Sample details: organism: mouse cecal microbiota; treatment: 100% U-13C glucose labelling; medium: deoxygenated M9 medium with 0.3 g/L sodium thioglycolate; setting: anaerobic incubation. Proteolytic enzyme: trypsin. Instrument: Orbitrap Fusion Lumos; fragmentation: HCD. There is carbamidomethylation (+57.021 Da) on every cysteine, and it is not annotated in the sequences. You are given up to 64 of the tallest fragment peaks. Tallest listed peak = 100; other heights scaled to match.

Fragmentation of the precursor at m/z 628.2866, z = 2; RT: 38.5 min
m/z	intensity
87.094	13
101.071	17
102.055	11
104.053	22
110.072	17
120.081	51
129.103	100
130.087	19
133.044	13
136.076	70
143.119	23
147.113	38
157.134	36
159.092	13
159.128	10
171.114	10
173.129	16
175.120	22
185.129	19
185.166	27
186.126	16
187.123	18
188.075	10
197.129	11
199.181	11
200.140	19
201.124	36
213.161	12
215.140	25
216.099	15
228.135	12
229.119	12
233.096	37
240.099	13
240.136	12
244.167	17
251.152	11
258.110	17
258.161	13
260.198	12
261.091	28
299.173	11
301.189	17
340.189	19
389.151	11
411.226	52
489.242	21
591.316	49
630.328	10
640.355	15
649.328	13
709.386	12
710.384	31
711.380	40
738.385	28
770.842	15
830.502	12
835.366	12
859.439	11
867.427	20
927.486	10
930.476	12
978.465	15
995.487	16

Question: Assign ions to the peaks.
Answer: 147.11 is y1, 591.32 is y5, 738.39 is y6, 867.43 is y7, 995.49 is y8, 261.09 is b2, 389.15 is b3, 129.10 is y1-H2O, 130.09 is y1-NH3, 978.47 is y8-NH3, 489.24 is y8-H2O++, 233.10 is a2, 101.07 is imm(Q), 102.06 is imm(E), 104.05 is imm(M), 120.08 is imm(F)

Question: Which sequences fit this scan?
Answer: MEQEFPEAFK
Confidence: 0.99

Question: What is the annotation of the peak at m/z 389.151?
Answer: m/z 389.151 is identified as b3, representing the first 3 residues (MEQ), charge 1+.

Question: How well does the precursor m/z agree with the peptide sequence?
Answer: A theoretical m/z of 628.2868 puts the error at -0.3 ppm.

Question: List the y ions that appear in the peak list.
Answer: y1, y5, y6, y7 and y8.

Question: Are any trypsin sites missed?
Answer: It has none.